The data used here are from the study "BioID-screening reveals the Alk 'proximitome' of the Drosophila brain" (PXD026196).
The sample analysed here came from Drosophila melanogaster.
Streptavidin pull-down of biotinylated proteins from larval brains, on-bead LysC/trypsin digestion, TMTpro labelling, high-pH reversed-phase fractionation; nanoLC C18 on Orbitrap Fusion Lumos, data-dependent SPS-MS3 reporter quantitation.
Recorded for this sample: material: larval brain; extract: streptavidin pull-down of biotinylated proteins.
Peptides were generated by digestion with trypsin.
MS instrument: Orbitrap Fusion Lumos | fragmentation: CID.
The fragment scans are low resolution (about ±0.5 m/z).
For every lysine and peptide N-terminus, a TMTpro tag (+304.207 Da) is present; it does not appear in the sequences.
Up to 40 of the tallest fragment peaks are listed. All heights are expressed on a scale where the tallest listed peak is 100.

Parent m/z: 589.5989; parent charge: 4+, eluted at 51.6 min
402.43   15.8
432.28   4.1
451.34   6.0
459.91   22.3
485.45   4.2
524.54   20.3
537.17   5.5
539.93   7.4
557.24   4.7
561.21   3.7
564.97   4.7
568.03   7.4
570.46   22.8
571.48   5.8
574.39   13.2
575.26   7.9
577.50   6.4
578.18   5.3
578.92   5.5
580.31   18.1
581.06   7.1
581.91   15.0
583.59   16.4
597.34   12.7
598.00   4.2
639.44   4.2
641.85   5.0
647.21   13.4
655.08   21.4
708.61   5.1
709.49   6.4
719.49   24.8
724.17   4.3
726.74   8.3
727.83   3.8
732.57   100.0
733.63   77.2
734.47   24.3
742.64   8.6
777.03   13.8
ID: LKVEDDEDRPVK [almost certain, 99%]
Molecular formula: C85[13C]21H178N20[15N]6O32
Theoretical neutral mass: 2354.3627 Da
Explained intensity: 29%
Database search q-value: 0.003
Precursor neutral mass: 2354.366 Da
Residues the ladder does not order: L1-E4, P10-V11
Marked peaks:
* 451.34 = y1
* 402.43 = y4++
* 459.91 = y5++
* 524.54 = y6++
* 581.91 = y7++
* 639.44 = y8++
* 655.08 = b6++
* 719.49 = b7++
* 777.03 = b8++
* 570.46 = b9+++